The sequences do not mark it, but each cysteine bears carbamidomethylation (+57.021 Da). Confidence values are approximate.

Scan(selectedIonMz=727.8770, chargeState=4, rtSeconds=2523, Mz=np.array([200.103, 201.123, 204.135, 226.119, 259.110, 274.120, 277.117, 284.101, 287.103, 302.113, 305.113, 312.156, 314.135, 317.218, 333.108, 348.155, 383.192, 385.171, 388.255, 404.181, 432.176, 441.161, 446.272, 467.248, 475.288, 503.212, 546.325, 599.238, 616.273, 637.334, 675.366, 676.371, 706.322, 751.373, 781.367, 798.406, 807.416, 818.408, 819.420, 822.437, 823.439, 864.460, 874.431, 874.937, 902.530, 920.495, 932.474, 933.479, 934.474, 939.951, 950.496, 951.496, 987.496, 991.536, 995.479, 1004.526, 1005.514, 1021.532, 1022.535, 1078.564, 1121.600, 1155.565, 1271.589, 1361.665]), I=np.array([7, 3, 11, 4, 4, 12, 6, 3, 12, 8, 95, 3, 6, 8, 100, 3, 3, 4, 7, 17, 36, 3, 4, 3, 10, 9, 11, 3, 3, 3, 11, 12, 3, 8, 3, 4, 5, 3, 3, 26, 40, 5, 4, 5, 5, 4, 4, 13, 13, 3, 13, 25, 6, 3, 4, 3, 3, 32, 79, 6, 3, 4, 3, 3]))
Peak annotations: no ion series assigned
Proposed peptides: no confident match

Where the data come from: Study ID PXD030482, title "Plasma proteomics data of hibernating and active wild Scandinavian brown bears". This one is from Ursus arctos arctos. The sample: material: blood plasma (EDTA); extract: 50K MWCO filter permeate. Proteolysis: trypsin. Acquired on Q Exactive HF with HCD.